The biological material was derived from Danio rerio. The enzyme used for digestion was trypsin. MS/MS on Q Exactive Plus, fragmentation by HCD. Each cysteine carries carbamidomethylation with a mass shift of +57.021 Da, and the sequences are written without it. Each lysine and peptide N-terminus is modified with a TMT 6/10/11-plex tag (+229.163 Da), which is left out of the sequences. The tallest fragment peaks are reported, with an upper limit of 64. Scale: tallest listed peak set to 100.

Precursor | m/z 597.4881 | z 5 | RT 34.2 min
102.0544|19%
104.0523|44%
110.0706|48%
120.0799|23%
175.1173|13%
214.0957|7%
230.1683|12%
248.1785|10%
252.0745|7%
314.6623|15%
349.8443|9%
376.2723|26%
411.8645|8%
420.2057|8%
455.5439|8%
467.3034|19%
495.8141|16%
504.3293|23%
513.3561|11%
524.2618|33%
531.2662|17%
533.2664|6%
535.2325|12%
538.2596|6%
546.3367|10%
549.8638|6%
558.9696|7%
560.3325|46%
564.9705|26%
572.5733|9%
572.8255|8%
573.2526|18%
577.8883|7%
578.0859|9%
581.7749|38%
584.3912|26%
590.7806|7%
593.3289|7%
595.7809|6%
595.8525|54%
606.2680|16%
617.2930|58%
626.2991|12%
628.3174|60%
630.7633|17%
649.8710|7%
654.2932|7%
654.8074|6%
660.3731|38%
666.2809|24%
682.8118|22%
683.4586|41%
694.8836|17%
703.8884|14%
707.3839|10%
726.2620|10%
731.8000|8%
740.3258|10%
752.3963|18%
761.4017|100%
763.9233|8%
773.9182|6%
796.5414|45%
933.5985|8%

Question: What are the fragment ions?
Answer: b13++ = 761.40, y5+ = 628.32, y11-H3PO4++ = 617.29, b10++ = 595.85, imm(H) = 110.07, b9++ = 560.33, b6+ = 796.54, imm(M) = 104.05, b5+ = 683.46, b11++ = 660.37, y10-H3PO4++ = 581.77, y9-H3PO4++ = 524.26, b4+ = 584.39, y11++ = 666.28, y12-H3PO4++ = 682.81, imm(E) = 102.05, b7++ = 467.30, b13-H2O++ = 752.40, y9++ = 573.25, b12-H2O++ = 694.88, y10++ = 630.76, y4+ = 531.27, b8++ = 495.81, y5++ = 314.66, b12++ = 703.89, y1+ = 175.12, intact tag = 230.17, b3+ = 513.36, y13-H3PO4++ = 740.33, precursor-H3PO4^5 iso1 = 578.09, y12++ = 731.80, b7+ = 933.60, precursor-H3PO4^5 = 577.89

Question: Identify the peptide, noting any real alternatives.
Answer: LGLAVIHGEAESDMADGRHS(ph)PPCVR (99%)

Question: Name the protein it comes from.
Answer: Phosphoribosyl pyrophosphate synthase-associated protein 1 isoform X1 (prpsap1, A0AC58IL06), residues 193 to 217.

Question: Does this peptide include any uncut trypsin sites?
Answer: Cleavage did not occur after R18; the total is 1.

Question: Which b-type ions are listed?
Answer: b3, b4, b5, b6, b7, b8, b9, b10, b11, b12 and b13.